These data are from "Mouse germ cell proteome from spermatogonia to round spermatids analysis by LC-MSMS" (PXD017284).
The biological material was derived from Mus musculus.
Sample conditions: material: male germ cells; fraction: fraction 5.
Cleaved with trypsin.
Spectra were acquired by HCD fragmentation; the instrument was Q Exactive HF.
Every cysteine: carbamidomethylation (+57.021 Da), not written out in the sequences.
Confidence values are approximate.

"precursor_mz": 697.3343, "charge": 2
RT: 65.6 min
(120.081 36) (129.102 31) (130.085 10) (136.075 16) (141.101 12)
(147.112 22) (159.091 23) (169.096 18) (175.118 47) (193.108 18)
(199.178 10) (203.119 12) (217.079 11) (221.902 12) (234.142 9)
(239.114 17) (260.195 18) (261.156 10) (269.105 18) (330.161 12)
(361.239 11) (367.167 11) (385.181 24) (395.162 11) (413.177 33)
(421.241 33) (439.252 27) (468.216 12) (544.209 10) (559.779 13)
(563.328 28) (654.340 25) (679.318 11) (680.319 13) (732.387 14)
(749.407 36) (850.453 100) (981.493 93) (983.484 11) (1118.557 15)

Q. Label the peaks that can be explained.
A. 175.118 y1, 563.328 y5, 749.407 y6, 850.453 y7, 981.493 y8, 1118.557 y9, 559.779 y9(2+), 413.177 b4, 732.387 y6-NH3, 395.162 b4-H2O, 385.181 a4, 239.114 internal TH, 269.105 internal HM, 120.081 immonium F, 159.091 immonium W

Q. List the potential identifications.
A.
* SSTHMTWGALFR (99%)

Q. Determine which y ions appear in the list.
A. y1, y5, y6, y7, y8 and y9.

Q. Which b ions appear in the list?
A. b4.